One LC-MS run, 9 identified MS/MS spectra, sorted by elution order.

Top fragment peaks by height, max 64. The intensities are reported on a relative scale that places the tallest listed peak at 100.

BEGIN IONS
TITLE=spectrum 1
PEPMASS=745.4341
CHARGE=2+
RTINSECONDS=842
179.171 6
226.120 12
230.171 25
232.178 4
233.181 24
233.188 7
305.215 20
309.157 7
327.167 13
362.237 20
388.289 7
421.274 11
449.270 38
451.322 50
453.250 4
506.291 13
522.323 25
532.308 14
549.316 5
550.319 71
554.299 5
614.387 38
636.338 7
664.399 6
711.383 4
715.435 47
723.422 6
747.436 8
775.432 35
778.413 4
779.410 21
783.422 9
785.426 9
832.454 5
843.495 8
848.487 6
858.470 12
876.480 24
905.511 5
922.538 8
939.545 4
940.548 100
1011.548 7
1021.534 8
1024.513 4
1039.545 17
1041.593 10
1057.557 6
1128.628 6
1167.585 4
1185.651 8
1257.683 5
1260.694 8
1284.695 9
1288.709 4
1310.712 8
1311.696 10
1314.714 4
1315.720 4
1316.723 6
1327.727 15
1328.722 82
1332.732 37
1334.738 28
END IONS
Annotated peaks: y1 +K(tmtpro) (451.32) | y2 +Y (614.39) | y3 +T (715.44) | y4 +Q (843.50) | y5 +P (940.55) | y6 +T (1041.59) | y7 +S (1128.63) | b1 +(tmtpro)-G (362.24) | b2 +S (449.27) | b3 +T (550.32) | b5 +PQ (775.43) | b6 +T (876.48) | b7 +Y (1039.55) | y5-H2O (922.54) | b3-H2O (532.31) | b6-H2O (858.47) | b7-H2O (1021.53) | a2 (421.27) | a3 (522.32) | a5 (747.44) | a6 (848.49) | a7 (1011.55) | internal PQ (226.12) | internal TPQ-H2O (309.16) | internal TPQ (327.17) | cleaved tag (305.22)
Rank 1: (tmtpro)-GSTPQTYK(tmtpro) (99%)

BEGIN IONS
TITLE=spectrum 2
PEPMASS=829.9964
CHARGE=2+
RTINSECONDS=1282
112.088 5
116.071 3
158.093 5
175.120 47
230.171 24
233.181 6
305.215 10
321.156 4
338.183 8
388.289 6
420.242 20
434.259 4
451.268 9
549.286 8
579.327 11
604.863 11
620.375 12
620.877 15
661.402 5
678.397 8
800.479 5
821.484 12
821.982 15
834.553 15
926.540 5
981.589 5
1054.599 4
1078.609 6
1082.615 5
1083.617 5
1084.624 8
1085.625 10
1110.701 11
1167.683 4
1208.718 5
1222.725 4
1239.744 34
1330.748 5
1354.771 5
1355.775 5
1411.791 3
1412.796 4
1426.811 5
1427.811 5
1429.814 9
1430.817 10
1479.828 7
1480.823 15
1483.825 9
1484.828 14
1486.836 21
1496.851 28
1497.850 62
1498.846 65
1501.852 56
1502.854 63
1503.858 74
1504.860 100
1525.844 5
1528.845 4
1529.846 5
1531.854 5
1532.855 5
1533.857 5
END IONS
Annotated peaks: y1 +R (175.12) | y2 +Y (338.18) | y3 +L (451.27) | y4 +Q (579.33) | y5 +V (678.40) | y6 +K(tmtpro) (1110.70) | y7 +E (1239.74) | y7^2 (620.38) | b1 +(tmtpro)-D (420.24) | b2 +E (549.29) | b3 +K(tmtpro) (981.59) | b5 +VQ (1208.72) | b5^2 (604.86) | b6^2 +L (661.40) | y1-NH3 (158.09) | y2-NH3 (321.16) | y7-NH3 (1222.73) | p-NH3^2 (821.48) | imm R-NH3 (112.09) | cleaved tag (305.22) | y7^2 iso1 (620.88) | p-NH3^2 iso1 (821.98)
Rank 1: (tmtpro)-DEK(tmtpro)VQLYR (99%)

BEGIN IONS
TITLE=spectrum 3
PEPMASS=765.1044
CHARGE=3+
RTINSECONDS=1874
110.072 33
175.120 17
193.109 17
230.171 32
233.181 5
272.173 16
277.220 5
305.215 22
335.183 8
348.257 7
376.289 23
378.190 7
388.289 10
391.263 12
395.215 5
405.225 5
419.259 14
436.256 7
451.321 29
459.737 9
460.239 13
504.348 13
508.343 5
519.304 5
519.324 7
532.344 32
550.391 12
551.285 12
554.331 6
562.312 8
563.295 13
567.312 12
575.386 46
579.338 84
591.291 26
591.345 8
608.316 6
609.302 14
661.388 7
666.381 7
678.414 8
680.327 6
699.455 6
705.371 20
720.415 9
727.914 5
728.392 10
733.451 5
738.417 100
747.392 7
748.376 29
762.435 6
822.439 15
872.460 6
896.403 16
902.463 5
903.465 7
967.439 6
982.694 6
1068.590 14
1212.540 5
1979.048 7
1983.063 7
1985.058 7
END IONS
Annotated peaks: y1 +K(tmtpro) (451.32) | y2 +V (550.39) | y3 +K(tmtpro) (982.69) | y8^2 (699.46) | b1 +(tmtpro)-M (436.26) | b2 +D (551.29) | b3 +E (680.33) | b5 +TD (896.40) | b6 +A (967.44) | b9 +SSA (1212.54) | b11^2 +VK(tmtpro) (872.46) | cleaved tag (305.22)
Rank 1: (tmtpro)-MDETDASSAVK(tmtpro)VK(tmtpro) (90%)

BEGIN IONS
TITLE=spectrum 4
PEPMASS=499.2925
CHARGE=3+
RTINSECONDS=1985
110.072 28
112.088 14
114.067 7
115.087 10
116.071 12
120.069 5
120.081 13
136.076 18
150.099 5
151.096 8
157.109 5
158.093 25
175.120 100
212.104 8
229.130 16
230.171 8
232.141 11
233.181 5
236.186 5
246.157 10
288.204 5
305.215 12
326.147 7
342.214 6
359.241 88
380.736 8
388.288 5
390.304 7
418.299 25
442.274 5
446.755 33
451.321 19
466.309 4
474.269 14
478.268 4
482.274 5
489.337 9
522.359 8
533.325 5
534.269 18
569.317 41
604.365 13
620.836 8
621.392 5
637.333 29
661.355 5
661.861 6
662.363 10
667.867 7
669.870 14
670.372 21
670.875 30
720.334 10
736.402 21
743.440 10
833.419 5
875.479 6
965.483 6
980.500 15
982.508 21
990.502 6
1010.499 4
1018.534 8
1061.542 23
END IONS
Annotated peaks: y1 +R (175.12) | y2 +A (246.16) | y3 +I (359.24) | y4 +D (474.27) | y5 +Y (637.33) | y6 +V (736.40) | y7^2 +R (446.76) | b1 +(tmtpro)-I (418.30) | b2 +A (489.34) | b3 +D (604.37) | b4^2 +R (380.74) | b7^2 +VYD (569.32) | y1-H2O (157.11) | y1-NH3 (158.09) | y2-NH3 (229.13) | y3-NH3 (342.21) | y7-NH3 (875.48) | y8-NH3 (990.50) | y9-NH3 (1061.54) | b4-NH3 (743.44) | a1 (390.30) | internal DRVY (534.27) | imm R-NH3 (112.09) | imm Y (136.08) | cleaved tag (305.22)
Rank 1: (tmtpro)-IADRVYDIAR (99%)

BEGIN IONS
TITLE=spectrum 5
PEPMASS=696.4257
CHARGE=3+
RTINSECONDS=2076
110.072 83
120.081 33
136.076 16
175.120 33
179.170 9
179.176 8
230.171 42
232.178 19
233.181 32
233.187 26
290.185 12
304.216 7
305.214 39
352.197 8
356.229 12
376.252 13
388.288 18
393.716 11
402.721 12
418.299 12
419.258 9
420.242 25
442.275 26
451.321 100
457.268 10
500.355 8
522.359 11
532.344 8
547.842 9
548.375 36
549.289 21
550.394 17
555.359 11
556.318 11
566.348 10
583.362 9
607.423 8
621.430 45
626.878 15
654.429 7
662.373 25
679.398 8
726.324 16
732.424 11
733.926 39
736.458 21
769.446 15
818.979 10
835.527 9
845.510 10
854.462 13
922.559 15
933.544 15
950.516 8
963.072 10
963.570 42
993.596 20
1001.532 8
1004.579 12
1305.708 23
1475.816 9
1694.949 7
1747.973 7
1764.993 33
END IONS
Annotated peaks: y1 +K(tmtpro) (451.32) | y2 +V (550.39) | y3 +A (621.43) | y4 +D (736.46) | y5 +V (835.53) | y6 +S (922.56) | y7 +A (993.60) | b1 +(tmtpro)-D (420.24) | b2 +E (549.29) | b3 +L (662.37) | b4^2 +K(tmtpro) (547.84) | b5^2 +A (583.36) | b6^2 +S (626.88) | b8^2 +VD (733.93) | b9^2 +A (769.45) | b10^2 +V (818.98) | cleaved tag (305.21)
Rank 1: (tmtpro)-DELK(tmtpro)ASVDAVK(tmtpro) (99%)

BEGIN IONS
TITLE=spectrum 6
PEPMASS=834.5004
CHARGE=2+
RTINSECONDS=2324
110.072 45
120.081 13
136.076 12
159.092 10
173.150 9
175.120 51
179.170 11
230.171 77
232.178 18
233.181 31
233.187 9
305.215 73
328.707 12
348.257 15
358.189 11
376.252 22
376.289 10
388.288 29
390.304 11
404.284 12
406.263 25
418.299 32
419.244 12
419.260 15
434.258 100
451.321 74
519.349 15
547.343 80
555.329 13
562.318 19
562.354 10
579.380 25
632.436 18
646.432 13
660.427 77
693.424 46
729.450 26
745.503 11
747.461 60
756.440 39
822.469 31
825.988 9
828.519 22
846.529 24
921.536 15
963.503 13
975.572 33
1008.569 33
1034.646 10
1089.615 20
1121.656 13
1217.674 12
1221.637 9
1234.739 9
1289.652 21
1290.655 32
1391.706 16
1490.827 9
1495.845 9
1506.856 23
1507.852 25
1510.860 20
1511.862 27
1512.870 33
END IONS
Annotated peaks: y1 +K(tmtpro) (451.32) | y2 +Q (579.38) | y3 +N (693.42) | y4 +E (822.47) | y5 +V (921.54) | y6 +S (1008.57) | y7 +L (1121.66) | y8 +L (1234.74) | b1 +(tmtpro)-E (434.26) | b2 +L (547.34) | b3 +L (660.43) | b4 +S (747.46) | b5 +V (846.53) | b6 +E (975.57) | b7 +N (1089.62) | b8 +Q (1217.67) | y2-NH3 (562.35) | b4-H2O (729.45) | b5-H2O (828.52) | a1 (406.26) | a2 (519.35) | a3 (632.44) | p-NH3^2 (825.99) | cleaved tag (305.22)
Rank 1: (tmtpro)-ELLSVENQK(tmtpro) (99%)

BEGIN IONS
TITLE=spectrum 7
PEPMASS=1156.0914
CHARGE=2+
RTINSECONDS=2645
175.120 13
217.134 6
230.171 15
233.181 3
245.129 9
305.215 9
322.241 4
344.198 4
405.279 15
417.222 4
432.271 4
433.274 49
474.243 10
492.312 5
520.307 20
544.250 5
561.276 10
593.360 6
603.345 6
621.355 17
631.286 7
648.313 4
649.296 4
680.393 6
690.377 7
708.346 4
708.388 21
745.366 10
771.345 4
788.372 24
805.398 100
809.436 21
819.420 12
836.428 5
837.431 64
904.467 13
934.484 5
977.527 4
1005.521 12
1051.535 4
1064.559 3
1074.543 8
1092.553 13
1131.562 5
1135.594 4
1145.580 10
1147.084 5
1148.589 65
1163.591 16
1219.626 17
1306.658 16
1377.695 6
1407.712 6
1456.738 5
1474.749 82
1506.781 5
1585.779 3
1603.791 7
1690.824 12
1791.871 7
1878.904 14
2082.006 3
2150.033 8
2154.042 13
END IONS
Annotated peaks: y1 +R (175.12) | y4 +GGQ (417.22) | y5 +G (474.24) | y6 +S (561.28) | y7 +F (708.35) | y8 +P (805.40) | y9 +V (904.47) | y10 +F (1051.54) | y11 +P (1148.59) | y12 +A (1219.63) | y13 +S (1306.66) | y14 +A (1377.70) | y15 +P (1474.75) | y16 +E (1603.79) | y17 +S (1690.82) | y18 +T (1791.87) | y19 +S (1878.90) | b1 +(tmtpro)-Q (433.27) | b2 +S (520.31) | b3 +T (621.36) | b4 +S (708.39) | b5 +E (837.43) | b6 +P (934.48) | b7 +A (1005.52) | b8 +S (1092.55) | b9 +A (1163.59) | b11 +PF (1407.71) | b12 +V (1506.78) | y6-NH3 (544.25) | y8-NH3 (788.37) | y11-NH3 (1131.56) | y15-H2O (1456.74) | y16-H2O (1585.78) | b3-H2O (603.35) | b4-H2O (690.38) | b5-H2O (819.42) | b8-H2O (1074.54) | b9-H2O (1145.58) | a1 (405.28) | a2 (492.31) | a3 (593.36) | a4 (680.39) | a5 (809.44) | a7 (977.53) | a8 (1064.56) | a9 (1135.59) | p-H2O^2 (1147.08) | internal PF-CO (217.13) | internal PF (245.13) | internal PFV (344.20) | cleaved tag (305.22)
Rank 1: (tmtpro)-QSTSEPASAPFVPFSGGGQR (99%)

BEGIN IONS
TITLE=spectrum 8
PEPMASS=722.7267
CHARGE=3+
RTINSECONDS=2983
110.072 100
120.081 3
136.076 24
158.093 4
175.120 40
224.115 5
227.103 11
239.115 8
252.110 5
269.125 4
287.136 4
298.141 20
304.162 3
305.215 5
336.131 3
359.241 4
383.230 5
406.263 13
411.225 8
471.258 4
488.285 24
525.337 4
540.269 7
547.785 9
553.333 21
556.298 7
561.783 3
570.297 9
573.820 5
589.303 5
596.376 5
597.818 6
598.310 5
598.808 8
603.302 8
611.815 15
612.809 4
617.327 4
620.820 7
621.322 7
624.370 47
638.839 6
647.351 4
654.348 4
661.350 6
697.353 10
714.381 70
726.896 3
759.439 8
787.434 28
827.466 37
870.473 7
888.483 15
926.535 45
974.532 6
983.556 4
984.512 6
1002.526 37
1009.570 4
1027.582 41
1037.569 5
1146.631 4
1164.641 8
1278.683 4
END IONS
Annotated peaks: y1 +R (175.12) | y2 +E (304.16) | y4 +AL (488.29) | y5 +E (617.33) | y6 +P (714.38) | y7 +L (827.47) | y8 +V (926.54) | y9 +T (1027.58) | y10 +H (1164.64) | y11 +N (1278.68) | b1 +(tmtpro)-T (406.26) | b2 +F (553.33) | b3 +A (624.37) | b4 +Y (787.43) | b5 +T (888.48) | b6 +N (1002.53) | b7^2 +H (570.30) | b8^2 +T (620.82) | b10^2 +VL (726.90) | y1-NH3 (158.09) | y2-NH3 (287.14) | y4-NH3 (471.26) | y6-NH3 (697.35) | y9-H2O (1009.57) | y10-H2O (1146.63) | y10-H2O^2 (573.82) | b5-H2O (870.47) | b6-H2O (984.51) | b7-NH3^2 (561.78) | b8-H2O^2 (611.82) | b9-H2O^2 (661.35) | a2 (525.34) | a3 (596.38) | a4 (759.44) | a6 (974.53) | internal NH-CO (224.12) | internal PE (227.10) | internal HT (239.12) | internal NH (252.11) | internal PEA (298.14) | internal LPEA (411.23) | internal PEALE (540.27) | imm H (110.07) | imm F (120.08) | imm Y (136.08) | cleaved tag (305.22) | b8^2 iso1 (621.32)
Rank 1: (tmtpro)-TFAYTNHTVLPEALER (99%)

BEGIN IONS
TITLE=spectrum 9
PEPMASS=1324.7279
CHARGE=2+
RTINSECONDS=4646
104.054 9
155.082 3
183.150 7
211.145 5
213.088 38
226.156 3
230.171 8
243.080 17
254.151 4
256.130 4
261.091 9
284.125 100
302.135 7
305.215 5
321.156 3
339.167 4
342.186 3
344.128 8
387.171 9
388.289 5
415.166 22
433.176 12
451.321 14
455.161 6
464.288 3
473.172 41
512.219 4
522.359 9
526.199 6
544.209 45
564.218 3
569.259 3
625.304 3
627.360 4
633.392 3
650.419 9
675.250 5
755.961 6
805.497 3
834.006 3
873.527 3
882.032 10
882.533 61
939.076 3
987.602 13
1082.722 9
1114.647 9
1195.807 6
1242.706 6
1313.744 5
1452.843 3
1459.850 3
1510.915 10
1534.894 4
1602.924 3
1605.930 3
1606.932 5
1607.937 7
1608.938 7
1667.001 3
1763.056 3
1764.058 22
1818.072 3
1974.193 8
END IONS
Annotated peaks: y1 +K(tmtpro) (451.32) | y2 +A (522.36) | y3 +Q (650.42) | y4 +K(tmtpro) (1082.72) | y5 +L (1195.81) | y8 +GEE (1510.92) | y9^2 +V (805.50) | y10 +G (1667.00) | y10^2 (834.01) | y11 +P (1764.06) | y11^2 (882.53) | y12^2 +L (939.08) | y13 +P (1974.19) | y13^2 (987.60) | b2 +(ac)-SM (261.09) | b4 +PD (473.17) | b5 +A (544.21) | b6 +M (675.25) | y3-NH3 (633.39) | y11-H2O^2 (873.53) | b2-H2O (243.08) | b4-H2O (455.16) | b5-H2O (526.20) | internal PG (155.08) | internal PL-CO (183.15) | internal PL (211.15) | internal PD (213.09) | internal PGV (254.15) | internal PDA (284.13) | internal MPL (342.19) | internal MPD (344.13) | internal MPDA (415.17) | internal PLPGV (464.29) | internal PDAMP (512.22) | internal PGVGEE (569.26) | internal PDAMPL (625.30) | imm M (104.05) | cleaved tag (305.22)
Rank 1: (ac)-SMPDAMPLPGVGEELK(tmtpro)QAK(tmtpro) (99%)

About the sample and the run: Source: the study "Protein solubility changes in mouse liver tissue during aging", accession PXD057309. Species of origin: Mus musculus. The study examines how protein solubility changes in mouse liver with age, profiling soluble and insoluble (insolubilome) protein fractions. Liver tissue fractions from mice of different ages were TMT 18-plex labelled, pooled and fractionated, so each run holds all conditions. Liver fractions run on short gels, in-gel trypsin digestion, TMT 18-plex labelling, pooled, basic pH reverse-phase offline fractionation, nano C18 acidic LC-MS/MS (90 min) in data-dependent HCD mode. Proteins were cut into peptides with trypsin. Spectra from Orbitrap Exploris 480, fragmentation method HCD.